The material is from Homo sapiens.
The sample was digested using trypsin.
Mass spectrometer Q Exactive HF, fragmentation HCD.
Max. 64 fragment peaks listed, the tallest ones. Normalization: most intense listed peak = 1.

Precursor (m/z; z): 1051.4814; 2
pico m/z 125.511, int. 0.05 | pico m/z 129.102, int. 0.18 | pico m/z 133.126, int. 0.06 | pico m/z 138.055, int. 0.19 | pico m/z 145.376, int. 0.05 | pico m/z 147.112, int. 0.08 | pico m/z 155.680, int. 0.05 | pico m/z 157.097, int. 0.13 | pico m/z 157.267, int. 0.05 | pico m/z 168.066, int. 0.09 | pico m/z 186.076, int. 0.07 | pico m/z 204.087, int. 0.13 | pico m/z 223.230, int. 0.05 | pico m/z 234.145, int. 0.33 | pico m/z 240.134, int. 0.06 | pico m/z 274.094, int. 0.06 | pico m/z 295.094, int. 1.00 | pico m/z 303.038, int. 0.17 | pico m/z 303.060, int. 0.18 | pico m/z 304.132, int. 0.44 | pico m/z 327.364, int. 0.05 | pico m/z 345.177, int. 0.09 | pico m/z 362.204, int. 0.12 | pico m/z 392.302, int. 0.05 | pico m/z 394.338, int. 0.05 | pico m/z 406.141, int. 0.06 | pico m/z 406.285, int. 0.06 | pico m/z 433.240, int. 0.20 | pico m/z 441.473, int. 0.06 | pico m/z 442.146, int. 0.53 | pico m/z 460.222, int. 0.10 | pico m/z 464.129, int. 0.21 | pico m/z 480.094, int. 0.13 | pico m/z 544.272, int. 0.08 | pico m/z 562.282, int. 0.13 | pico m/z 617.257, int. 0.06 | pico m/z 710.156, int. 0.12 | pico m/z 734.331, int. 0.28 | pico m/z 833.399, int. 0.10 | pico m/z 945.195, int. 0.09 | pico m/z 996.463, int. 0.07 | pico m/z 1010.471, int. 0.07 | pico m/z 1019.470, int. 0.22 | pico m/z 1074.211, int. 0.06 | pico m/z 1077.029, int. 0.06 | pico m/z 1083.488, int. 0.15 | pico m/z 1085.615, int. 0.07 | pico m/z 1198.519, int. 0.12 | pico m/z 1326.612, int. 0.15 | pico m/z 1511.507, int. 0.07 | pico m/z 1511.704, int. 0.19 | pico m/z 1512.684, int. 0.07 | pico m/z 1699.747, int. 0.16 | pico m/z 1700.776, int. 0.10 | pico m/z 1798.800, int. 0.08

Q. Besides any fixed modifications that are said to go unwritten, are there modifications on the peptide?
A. Yes, the peptide has oxidation on M3.

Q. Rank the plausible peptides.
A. GVM(ox)VGMGQKDSYVGDEAQSK
Match probability: 99%
Other contenders: none found

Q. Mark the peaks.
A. 147.11 y1 | 234.15 y2 | 362.20 y3 | 433.24 y4 | 562.28 y5 | 734.33 y7 | 833.40 y8 | 996.46 y9 | 1083.49 y10 | 1198.52 y11 | 1326.61 y12 | 1511.70 y14 | 1699.75 y16 | 157.10 b2 | 304.13 b3 | 460.22 b5 | 1019.47 b10 | 345.18 y3-NH3 | 544.27 y5-H2O | 240.13 b3-CH4SO | 129.10 a2